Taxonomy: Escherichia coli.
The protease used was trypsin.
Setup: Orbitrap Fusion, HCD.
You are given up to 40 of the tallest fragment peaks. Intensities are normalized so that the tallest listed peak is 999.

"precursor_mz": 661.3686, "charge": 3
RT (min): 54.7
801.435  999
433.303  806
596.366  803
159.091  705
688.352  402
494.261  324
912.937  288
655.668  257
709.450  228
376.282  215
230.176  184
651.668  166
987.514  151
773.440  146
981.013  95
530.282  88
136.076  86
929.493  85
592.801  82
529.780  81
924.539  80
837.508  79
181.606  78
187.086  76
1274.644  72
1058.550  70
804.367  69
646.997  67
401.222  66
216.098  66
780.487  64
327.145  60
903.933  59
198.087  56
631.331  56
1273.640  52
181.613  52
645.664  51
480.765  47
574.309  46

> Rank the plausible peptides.
(+229.16)-DQTGGLWASGALYGK(+229.16)
Posterior probability: 99%
Could also be: none in contention

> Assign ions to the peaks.
136.076  Y immonium
159.091  W immonium
198.087  int TGG-H2O
216.098  int TGG
376.282  y1
433.303  y2
574.309  b3
596.366  y3
631.331  b4
688.352  b5
709.450  y4
773.440  a6
780.487  y5
801.435  b6
837.508  y6
924.539  y7
987.514  b7
1058.550  b8
1273.640  b11
1274.644  b11 13C

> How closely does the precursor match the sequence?
The computed m/z is 661.3631; the error is therefore +8.3 ppm.

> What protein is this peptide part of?
NAD(P)H dehydrogenase (quinone) (Z1423/Z1504, Q8X4B4), residues 92 to 106; it is shared, with other genes numbering 1.

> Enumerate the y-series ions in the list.
y1, y2, y3, y4, y5, y6 and y7.

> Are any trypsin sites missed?
It has none.